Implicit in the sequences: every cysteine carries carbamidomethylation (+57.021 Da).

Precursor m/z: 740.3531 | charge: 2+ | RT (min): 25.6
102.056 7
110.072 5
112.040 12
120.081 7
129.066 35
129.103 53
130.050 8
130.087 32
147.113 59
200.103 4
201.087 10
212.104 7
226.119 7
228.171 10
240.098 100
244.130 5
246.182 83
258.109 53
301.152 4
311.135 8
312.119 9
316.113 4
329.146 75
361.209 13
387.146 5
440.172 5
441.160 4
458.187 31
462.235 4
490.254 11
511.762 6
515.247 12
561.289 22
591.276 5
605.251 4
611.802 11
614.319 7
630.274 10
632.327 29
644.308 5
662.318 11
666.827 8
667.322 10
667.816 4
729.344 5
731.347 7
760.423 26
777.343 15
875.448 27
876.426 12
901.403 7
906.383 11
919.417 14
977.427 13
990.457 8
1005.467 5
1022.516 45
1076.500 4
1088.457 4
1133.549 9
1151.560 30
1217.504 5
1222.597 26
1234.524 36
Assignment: (ac)-SQAEFDKAAEDVK (secure)
Modified residues: acetylation on the N-terminus | Molecular formula: C63H98N16O25 | Mass error: +1.9 ppm | Explained intensity: 83% | Bond coverage: 12 of 12 | Protein: Acyl-CoA-binding protein (DBI, A0A452QNE4) | Neutral mass: 1478.692 Da
Fragment annotation:
147.113  y1
246.182  y2
361.209  y3
490.254  y4
561.289  y5
632.327  y6
760.423  y7
875.448  y8
1022.516  y9
511.762  y9²⁺
1151.560  y10
1222.597  y11
611.802  y11²⁺
130.050  b1
258.109  b2
329.146  b3
458.187  b4
605.251  b5
919.417  b8
990.457  b9
1234.524  b11
129.103  y1-H2O
130.087  y1-NH3
228.171  y2-H2O
614.319  y6-H2O
1133.549  y10-H2O
666.827  y12-H2O²⁺
667.322  y12-NH3²⁺
240.098  b2-H2O
311.135  b3-H2O
312.119  b3-NH3
441.160  b4-NH3
901.403  b8-H2O
1217.504  b11-NH3
102.056  a1
301.152  a3
731.347  precursor-H2O²⁺
200.103  internal QA
201.087  internal AE
244.130  internal DK
316.113  internal AED
462.235  internal FDKA
120.081  imm. F

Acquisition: The sample derives from Ursus arctos arctos. Experimental condition: material: blood plasma (EDTA); extract: 50K MWCO filter permeate. Enzyme used for proteolysis: trypsin. Instrument and fragmentation method: Q Exactive HF, HCD.